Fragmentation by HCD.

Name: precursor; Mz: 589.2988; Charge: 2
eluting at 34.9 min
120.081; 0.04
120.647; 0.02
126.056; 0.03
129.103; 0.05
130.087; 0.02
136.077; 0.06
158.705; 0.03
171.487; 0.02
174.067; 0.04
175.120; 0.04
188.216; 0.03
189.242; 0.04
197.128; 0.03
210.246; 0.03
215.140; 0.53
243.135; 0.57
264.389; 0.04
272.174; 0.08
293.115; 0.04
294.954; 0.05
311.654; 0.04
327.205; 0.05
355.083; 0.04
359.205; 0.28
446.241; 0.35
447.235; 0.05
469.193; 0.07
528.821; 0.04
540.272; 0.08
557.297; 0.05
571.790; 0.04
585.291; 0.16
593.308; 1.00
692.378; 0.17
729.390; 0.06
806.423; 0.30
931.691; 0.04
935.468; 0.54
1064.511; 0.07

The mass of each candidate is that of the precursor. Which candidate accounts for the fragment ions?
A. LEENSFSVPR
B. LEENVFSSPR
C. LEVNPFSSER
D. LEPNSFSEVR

B - LEENVFSSPR.

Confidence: 99%
Peaks accounted for: y(5) (593.31); b(2) (243.14); y(8) (935.47); a(2) (215.14); y(4) (446.24); y(7) (806.42); y(3) (359.21); y(6) (692.38); b(5) (585.29); y(2) (272.17); y(9) (1064.51); b(4)-NH3 (469.19); a(5) (557.30); y(1) (175.12); F immonium (120.08)